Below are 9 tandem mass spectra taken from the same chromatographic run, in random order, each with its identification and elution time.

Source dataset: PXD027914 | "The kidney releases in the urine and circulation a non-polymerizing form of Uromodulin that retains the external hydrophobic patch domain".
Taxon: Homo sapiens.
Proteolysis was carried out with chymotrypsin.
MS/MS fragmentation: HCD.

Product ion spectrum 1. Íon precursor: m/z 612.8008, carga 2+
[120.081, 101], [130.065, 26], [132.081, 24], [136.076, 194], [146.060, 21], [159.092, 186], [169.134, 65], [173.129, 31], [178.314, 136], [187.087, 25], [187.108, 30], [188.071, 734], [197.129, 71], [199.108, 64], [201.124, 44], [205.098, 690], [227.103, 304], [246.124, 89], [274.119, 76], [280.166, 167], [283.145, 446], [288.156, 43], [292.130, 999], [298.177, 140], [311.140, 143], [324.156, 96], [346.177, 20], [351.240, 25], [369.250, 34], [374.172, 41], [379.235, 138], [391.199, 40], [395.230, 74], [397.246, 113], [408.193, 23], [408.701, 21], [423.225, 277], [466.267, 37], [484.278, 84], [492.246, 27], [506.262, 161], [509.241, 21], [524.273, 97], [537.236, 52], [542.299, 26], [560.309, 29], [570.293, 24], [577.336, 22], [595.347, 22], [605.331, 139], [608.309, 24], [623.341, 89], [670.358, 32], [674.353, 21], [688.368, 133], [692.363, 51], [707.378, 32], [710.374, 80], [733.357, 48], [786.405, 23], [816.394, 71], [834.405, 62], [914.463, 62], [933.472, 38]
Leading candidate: YFPEPVTVSW (0.99)
Annotation: 292.130 is y2, 205.098 is y1, 283.145 is a2, 227.103 is internal PE, 423.225 is internal PEPV, 136.076 is imm. Y, 159.092 is imm. W, 280.166 is internal PVT-H2O, 311.140 is b2, 298.177 is internal PVT, 688.368 is y6, 397.246 is internal PVTV, 120.081 is imm. F, 524.273 is internal PEPVT, 324.156 is internal PEP, 623.341 is internal PEPVTV, 484.278 is internal PVTVS, 274.119 is y2-H2O, 197.129 is internal PV, 816.394 is b7-H2O, 169.134 is internal PV-CO, 199.108 is internal PE-CO, 834.405 is b7, 914.463 is y8, 537.236 is b4, 733.357 is b6, 201.124 is internal VT, 288.156 is internal TVS, 374.172 is internal FPE, 391.199 is y3, 933.472 is b8, 670.358 is y6-H2O, 173.129 is internal VT-CO, 187.108 is internal VS, 492.246 is y4, 187.087 is y1-H2O, 408.193 is b3, 509.241 is a4
tR = 129.5 min

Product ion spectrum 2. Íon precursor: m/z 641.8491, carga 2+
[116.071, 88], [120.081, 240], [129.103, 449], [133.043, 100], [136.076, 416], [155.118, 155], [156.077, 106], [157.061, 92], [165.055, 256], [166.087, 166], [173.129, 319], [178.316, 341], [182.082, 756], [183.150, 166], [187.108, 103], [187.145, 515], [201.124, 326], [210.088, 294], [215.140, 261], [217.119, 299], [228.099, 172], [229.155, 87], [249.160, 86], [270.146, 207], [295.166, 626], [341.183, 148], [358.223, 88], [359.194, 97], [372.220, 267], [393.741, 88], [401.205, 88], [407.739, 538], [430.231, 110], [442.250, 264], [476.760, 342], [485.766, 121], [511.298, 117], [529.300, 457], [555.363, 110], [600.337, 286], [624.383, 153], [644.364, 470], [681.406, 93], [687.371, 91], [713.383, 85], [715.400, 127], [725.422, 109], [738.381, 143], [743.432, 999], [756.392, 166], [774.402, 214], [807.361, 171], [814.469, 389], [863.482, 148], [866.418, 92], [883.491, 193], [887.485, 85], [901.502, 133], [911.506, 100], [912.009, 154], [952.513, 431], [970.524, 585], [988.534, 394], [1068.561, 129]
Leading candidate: TIKTEAVASSLY (0.99)
Annotation: 743.432 is b7, 182.082 is y1, 295.166 is y2, 970.524 is b10-H2O, 407.739 is b8 2+, 187.145 is a2, 644.364 is b6, 136.076 is imm. Y, 988.534 is b10, 814.469 is b8, 201.124 is internal SL, 173.129 is internal SL-CO, 372.220 is b7 2+, 442.250 is b9-H2O 2+, 215.140 is b2, 883.491 is b9-H2O, 341.183 is internal KTE-H2O, 901.502 is b9, 1068.561 is y10, 485.766 is b10-H2O 2+, 430.231 is internal KTEA, 725.422 is b7-H2O, 359.194 is internal KTE, 401.205 is internal TEAV
tR = 50.7 min

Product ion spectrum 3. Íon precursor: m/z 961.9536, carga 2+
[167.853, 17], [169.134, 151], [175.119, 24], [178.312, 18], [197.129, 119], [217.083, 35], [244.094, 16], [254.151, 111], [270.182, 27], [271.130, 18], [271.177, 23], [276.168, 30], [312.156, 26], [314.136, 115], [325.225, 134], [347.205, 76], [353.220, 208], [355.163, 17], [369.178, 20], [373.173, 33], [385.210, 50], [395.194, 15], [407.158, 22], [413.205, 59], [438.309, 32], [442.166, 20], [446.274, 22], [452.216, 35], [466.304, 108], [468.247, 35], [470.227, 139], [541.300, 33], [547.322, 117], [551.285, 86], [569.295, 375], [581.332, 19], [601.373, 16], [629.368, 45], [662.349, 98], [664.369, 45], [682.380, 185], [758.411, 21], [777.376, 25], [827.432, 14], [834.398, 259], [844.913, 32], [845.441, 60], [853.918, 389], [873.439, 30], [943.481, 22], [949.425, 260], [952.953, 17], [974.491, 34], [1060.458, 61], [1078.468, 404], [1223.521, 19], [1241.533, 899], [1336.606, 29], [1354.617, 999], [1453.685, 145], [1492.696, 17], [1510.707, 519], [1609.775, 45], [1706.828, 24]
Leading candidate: TDPVGVLYEDGDDTVATR (0.99)
Annotation: 1354.617 is y12, 1241.533 is y11, 1510.707 is y14, 1078.468 is y10, 853.918 is y16 2+, 569.295 is b6, 949.425 is y9, 834.398 is y8, 353.220 is internal PVGV, 682.380 is b7, 169.134 is internal PV-CO, 1453.685 is y13, 470.227 is b5, 197.129 is internal PV, 547.322 is y5, 314.136 is b3, 254.151 is internal PVG, 466.304 is internal PVGVL, 662.349 is y6, 551.285 is b6-H2O, 347.205 is y3, 1060.458 is y10-H2O, 845.441 is b8, 413.205 is b4, 385.210 is a4, 1609.775 is y15, 629.368 is internal PVGVLY, 664.369 is b7-H2O, 217.083 is b2, 452.216 is b5-H2O, 974.491 is b9, 541.300 is a6, 844.913 is y16-H2O 2+, 276.168 is y2, 1336.606 is y12-H2O, 270.182 is internal GVL, 312.156 is internal DPV, 777.376 is y7, 175.119 is y1, 1706.828 is y16, 446.274 is y4, 369.178 is internal DPVG, 1223.521 is y11-H2O, 952.953 is prec-H2O 2+, 1492.696 is y14-H2O, 395.194 is b4-H2O, 827.432 is b8-H2O
tR = 82.4 min

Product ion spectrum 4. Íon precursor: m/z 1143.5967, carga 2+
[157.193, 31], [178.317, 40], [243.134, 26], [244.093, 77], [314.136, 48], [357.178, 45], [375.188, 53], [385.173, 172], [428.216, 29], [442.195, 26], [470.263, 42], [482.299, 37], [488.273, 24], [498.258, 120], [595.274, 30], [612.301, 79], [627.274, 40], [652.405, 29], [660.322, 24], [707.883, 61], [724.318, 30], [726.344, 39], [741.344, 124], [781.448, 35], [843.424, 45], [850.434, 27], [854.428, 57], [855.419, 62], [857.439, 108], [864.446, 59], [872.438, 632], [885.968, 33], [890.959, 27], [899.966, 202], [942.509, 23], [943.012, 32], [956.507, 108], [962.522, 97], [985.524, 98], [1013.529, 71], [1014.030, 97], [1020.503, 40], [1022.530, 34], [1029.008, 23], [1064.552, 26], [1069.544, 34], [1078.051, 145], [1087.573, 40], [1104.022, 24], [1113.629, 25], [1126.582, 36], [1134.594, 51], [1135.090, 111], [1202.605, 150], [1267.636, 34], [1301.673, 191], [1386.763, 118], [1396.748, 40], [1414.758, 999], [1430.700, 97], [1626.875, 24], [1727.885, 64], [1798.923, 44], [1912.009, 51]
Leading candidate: VSN(+0.98)KTEGRITDVIPSEAINEL (0.90)
Annotation: 1414.758 is b13, 872.438 is y8, 899.966 is b17 2+, 1301.673 is b12, 385.173 is internal PSEA, 1202.605 is b11, 1078.051 is b20 2+, 498.258 is internal PSEAI, 1386.763 is a13, 1135.090 is prec-NH3 2+, 956.507 is b18 2+, 985.524 is y9, 1014.030 is b19 2+ isotope, 612.301 is internal PSEAIN, 244.093 is internal NE, 1013.529 is b19 2+, 1727.885 is b16, 707.883 is b13 2+, 864.446 is b16 2+, 854.428 is y8-H2O, 375.188 is y3, 1134.594 is prec-H2O 2+, 1912.009 is b18, 314.136 is internal PSE, 357.178 is y3-H2O, 1798.923 is b17, 470.263 is y4-H2O, 1396.748 is b13-H2O, 1087.573 is b10, 428.216 is internal EAIN, 890.959 is b17-H2O 2+, 243.134 is y2-H2O, 660.322 is b6, 488.273 is y4, 1626.875 is y15
tR = 102.6 min

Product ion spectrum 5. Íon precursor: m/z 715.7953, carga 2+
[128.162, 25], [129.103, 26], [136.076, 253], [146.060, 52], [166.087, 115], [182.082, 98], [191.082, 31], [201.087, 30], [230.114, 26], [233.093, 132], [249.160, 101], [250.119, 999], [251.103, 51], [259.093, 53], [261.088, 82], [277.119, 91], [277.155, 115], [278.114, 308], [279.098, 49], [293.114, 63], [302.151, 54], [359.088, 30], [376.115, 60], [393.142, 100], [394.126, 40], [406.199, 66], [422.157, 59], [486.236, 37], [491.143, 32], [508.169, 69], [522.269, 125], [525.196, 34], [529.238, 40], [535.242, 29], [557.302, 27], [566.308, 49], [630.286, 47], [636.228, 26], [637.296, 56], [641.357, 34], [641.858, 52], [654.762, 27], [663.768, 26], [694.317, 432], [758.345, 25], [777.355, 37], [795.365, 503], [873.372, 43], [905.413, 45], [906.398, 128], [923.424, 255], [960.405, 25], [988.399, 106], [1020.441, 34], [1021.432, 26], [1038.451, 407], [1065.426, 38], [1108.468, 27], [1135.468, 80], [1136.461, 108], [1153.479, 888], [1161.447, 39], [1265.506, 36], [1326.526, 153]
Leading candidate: NYDN(+0.98)QTGDRAEF (0.99)
Annotation: 250.119 is a2, 1153.479 is y10, 795.365 is y7, 694.317 is y6, 1038.451 is y9, 278.114 is b2, 923.424 is y8, 136.076 is imm. Y, 906.398 is y8-NH3, 522.269 is y4, 166.087 is y1, 1136.461 is b10, 393.142 is b3, 277.119 is y2-H2O, 261.088 is b2-NH3, 1135.468 is y10-H2O, 508.169 is b4, 376.115 is b3-NH3, 637.296 is y5, 251.103 is internal YD-CO, 279.098 is internal YD, 905.413 is y8-H2O, 394.126 is internal YDN(+0.98), 1065.426 is b9, 777.355 is y7-H2O, 1265.506 is b11, 1020.441 is y9-H2O, 491.143 is b4-NH3, 201.087 is internal AE, 1108.468 is a10, 230.114 is internal QT, 636.228 is b5, 1021.432 is y9-NH3
tR = 32.2 min

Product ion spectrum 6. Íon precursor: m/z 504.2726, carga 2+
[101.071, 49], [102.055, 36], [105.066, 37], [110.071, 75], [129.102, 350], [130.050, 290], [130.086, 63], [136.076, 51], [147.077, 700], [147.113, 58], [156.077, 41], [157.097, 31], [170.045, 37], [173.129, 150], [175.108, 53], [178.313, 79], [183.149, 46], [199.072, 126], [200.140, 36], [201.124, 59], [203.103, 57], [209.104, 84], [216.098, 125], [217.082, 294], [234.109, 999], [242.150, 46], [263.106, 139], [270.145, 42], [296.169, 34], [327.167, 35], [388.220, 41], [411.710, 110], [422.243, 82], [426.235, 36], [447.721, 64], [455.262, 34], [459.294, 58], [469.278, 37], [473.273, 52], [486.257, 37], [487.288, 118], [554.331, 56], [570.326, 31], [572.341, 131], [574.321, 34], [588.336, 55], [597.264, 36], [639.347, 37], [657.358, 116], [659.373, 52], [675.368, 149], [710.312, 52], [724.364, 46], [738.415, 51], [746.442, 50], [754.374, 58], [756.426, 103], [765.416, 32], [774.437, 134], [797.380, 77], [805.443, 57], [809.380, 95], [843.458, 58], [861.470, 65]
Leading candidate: TTKGVTSVSQ (0.99)
Annotation: 234.109 is y2, 147.077 is y1, 129.102 is internal GV-CO, 217.082 is y2-NH3, 130.050 is y1-NH3, 173.129 is internal VT-CO, 675.368 is b7, 774.437 is b8, 216.098 is y2-H2O, 487.288 is b5, 657.358 is b7-H2O, 756.426 is b8-H2O, 861.470 is b9, 201.124 is internal VT, 459.294 is a5, 843.458 is b9-H2O, 203.103 is b2, 805.443 is y8, 588.336 is b6, 175.108 is a2, 746.442 is a8, 101.071 is imm. Q, 388.220 is b4, 469.278 is b5-H2O, 570.326 is b6-H2O, 157.097 is internal GV
tR = 9.3 min

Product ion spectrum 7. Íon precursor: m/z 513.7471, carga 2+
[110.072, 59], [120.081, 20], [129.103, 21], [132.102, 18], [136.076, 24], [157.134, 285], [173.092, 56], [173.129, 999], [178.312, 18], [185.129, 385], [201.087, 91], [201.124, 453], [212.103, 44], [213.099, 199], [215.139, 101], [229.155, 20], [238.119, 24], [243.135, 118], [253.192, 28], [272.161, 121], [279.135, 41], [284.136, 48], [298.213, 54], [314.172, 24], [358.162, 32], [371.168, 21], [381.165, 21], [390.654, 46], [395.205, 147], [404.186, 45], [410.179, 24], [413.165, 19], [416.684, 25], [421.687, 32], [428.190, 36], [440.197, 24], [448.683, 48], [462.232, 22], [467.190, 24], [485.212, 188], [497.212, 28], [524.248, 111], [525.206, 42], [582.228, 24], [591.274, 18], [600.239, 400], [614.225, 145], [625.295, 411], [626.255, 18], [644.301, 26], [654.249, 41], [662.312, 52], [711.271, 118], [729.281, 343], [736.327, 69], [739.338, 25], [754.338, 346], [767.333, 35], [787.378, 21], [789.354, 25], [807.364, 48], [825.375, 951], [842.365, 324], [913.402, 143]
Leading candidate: LALEDGGSAHG (0.99)
Annotation: 600.239 is y7, 185.129 is b2, 729.281 is y8, 842.365 is y9, 157.134 is a2, 213.099 is y2, 485.212 is y6, 913.402 is y10, 711.271 is y8-H2O, 110.072 is imm. H, 298.213 is b3, 284.136 is y3, 428.190 is y5, 358.162 is internal LED, 421.687 is y9 2+, 314.172 is internal ALE, 410.179 is y5-H2O, 582.228 is y7-H2O, 371.168 is y4
tR = 17.1 min

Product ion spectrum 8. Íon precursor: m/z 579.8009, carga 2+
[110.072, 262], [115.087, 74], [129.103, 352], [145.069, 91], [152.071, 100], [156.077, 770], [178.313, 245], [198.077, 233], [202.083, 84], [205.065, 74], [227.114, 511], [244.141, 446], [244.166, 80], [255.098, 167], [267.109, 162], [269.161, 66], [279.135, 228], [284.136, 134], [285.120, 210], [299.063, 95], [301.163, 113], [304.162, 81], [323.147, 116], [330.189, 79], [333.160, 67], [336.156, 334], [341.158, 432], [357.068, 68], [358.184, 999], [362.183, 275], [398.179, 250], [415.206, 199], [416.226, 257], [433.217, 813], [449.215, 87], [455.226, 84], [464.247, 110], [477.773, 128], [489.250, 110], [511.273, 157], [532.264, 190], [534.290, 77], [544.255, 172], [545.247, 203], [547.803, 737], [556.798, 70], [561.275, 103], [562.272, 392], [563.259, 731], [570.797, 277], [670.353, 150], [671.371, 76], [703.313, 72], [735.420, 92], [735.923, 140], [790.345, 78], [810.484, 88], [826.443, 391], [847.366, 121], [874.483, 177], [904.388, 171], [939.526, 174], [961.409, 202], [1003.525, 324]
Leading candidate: M(+15.99)GKGVSKAVEH (0.99)
Annotation: 156.077 is y1, 547.803 is prec-CH4SO 2+, 826.443 is y8, 1003.525 is b10, 570.797 is prec-H2O 2+, 110.072 is imm. H, 285.120 is y2, 874.483 is b9, 939.526 is b10-CH4SO, 267.109 is y2-H2O, 670.353 is y6, 477.773 is y9 2+, 489.250 is b5, 810.484 is b9-CH4SO, 455.226 is y4, 205.065 is b2, 333.160 is b3, 269.161 is b3-CH4SO
tR = 2.0 min

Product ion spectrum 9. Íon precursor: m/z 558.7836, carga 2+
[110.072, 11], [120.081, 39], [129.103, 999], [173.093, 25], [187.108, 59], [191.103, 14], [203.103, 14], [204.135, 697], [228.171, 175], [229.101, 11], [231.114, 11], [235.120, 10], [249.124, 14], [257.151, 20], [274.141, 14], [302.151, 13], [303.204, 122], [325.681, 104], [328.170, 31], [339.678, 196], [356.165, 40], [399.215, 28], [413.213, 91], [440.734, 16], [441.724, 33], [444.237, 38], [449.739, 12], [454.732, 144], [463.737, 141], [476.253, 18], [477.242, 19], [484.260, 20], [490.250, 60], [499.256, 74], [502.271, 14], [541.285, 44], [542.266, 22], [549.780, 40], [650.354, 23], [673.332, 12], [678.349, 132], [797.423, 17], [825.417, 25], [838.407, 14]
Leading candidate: RTWPHFTAT (0.99)
Annotation: 339.678 is b5 2+, 454.732 is b7-H2O 2+, 463.737 is b7 2+, 678.349 is b5, 413.213 is b6 2+, 499.256 is b8 2+, 490.250 is b8-H2O 2+, 541.285 is b4, 549.780 is prec-H2O 2+, 120.081 is imm. F, 444.237 is b3, 825.417 is b6, 173.093 is y2-H2O, 650.354 is a5, 797.423 is a6, 191.103 is y2, 274.141 is y3-H2O, 673.332 is y6, 110.072 is imm. H
tR = 28.2 min